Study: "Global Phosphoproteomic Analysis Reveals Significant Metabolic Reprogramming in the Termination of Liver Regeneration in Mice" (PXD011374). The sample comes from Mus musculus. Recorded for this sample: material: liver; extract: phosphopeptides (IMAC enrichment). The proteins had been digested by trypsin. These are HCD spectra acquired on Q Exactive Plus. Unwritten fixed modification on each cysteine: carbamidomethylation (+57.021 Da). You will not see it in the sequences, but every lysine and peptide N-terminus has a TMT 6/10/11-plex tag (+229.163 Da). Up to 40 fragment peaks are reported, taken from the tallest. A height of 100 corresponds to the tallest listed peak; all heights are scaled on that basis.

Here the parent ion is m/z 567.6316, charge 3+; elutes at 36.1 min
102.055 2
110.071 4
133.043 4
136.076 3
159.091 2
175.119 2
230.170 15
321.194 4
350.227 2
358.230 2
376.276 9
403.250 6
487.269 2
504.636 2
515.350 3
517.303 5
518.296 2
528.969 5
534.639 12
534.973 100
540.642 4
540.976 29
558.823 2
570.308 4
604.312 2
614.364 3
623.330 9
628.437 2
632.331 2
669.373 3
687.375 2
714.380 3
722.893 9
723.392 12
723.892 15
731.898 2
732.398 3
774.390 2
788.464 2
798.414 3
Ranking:
  QET(ph)VECLRK, secure, 99%
Intensity explained: 55%
Cleavages seen: 5 of 8
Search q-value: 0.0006
Taxon: Mus musculus
Order taken from the database: V4-E5, C6-R8
Assigned peaks:
- y1+, 376.28
- y4++, 403.25
- y6++, 517.30
- b1+, 358.23
- b2+, 487.27
- y2-NH3+, 515.35
- y3-NH3+, 628.44
- y4-NH3+, 788.46
- y7-H3PO4++, 558.82
- b3-H3PO4+, 570.31
- b4-H3PO4+, 669.37
- b5-H3PO4+, 798.41
- p-H3PO4+++, 534.97
- immonium E, 102.06
- immonium C(cam), 133.04
- cleaved tag, 230.17